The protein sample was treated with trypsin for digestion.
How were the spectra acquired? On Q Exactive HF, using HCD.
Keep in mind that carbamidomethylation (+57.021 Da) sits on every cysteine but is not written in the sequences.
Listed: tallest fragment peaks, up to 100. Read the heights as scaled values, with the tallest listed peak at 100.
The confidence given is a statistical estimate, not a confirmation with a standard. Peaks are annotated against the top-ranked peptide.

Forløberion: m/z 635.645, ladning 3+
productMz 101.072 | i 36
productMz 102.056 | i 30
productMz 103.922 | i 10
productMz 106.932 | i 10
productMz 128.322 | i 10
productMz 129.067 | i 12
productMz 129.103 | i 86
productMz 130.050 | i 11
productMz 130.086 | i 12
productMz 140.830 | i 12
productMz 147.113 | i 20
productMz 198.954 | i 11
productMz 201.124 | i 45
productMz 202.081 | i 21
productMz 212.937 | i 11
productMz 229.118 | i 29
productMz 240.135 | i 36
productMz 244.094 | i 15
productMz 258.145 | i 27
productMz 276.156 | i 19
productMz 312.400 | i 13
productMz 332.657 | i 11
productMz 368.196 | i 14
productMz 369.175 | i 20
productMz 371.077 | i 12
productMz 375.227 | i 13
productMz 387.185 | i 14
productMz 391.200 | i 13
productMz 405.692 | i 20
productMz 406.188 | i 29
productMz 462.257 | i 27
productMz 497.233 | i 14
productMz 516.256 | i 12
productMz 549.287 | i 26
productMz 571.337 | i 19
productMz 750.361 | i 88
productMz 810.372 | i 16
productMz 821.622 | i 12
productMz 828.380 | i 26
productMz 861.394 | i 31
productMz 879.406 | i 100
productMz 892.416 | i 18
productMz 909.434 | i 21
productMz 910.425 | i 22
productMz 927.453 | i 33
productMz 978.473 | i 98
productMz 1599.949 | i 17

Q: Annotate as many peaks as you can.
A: 147.11: y1, 276.16: y2, 375.23: y3, 462.26: y4, 549.29: y5, 750.36: y7, 879.41: y8, 978.47: y9, 258.15: b2, 387.19: b3, 828.38: b7, 927.45: b8, 129.10: y1-H2O, 130.09: y1-NH3, 861.39: y8-H2O, 240.14: b2-H2O, 369.18: b3-H2O, 497.23: b4-H2O, 810.37: b7-H2O, 405.69: b7-H2O 2+, 406.19: b7-NH3 2+, 909.43: b8-H2O, 910.43: b8-NH3, 102.06: a1, 201.12: int. VE-CO, 202.08: int. NS, 229.12: int. VE, 244.09: int. EN, 101.07: Imm-Q

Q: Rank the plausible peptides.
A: EKEQQQGVVENSSSVEK - 0.99

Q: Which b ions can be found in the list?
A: b2, b3, b7 and b8.

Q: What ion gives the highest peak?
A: Ion: y8. m/z: 879.406. Corresponds to the last 8 residues (ENSSSVEK), charge 1+.

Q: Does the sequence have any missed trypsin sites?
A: It contains 1, located after K2.

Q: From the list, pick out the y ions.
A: y1, y2, y3, y4, y5, y7, y8 and y9.